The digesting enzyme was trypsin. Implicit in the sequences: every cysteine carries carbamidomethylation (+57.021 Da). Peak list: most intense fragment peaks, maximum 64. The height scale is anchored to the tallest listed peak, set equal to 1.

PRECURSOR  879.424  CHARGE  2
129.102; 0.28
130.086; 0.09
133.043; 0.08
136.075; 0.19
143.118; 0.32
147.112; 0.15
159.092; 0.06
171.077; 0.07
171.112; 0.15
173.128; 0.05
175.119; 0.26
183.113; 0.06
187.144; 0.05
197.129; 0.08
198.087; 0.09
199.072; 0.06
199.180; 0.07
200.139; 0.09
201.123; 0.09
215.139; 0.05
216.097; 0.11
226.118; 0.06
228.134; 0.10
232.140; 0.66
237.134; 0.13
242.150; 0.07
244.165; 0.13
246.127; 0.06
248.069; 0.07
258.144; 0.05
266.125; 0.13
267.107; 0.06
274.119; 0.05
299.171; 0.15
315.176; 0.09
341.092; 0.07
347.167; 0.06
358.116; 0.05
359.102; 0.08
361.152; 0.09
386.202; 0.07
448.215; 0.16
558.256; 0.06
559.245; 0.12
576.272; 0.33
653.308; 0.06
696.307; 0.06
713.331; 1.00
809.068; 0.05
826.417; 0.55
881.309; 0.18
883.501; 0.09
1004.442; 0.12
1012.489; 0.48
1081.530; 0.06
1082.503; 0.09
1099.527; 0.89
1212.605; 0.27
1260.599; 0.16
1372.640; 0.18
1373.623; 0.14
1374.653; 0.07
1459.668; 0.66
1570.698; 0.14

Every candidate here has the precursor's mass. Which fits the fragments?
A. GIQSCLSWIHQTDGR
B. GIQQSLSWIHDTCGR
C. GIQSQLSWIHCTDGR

Choice A, GIQSCLSWIHQTDGR. Count the b and y ions that match: 15 for A, 5 for B and 9 for C.

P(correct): 0.99
Explained peaks: imm C(cam) at 133.04; a2 at 143.12; imm W at 159.09; b2 at 171.11; internal-LS-CO at 173.13; y1 at 175.12; internal-LS-H2O at 183.11; internal-QS-H2O at 198.09; internal-LS at 201.12; internal-QS at 216.10; y2 at 232.14; internal-IQ at 242.15; internal-SC at 248.07; internal-HQ at 266.13; internal-SW at 274.12; b3 at 299.17; y3 at 347.17; internal-SCL at 361.15; b4 at 386.20; y4 at 448.22; y5-NH3 at 559.25; y5 at 576.27; y6-NH3 at 696.31; y6 at 713.33; y7 at 826.42; y8 at 1012.49; y9-NH3 at 1082.50; y9 at 1099.53; y10 at 1212.61; y11 at 1372.64; y12 at 1459.67; y13-NH3 at 1570.70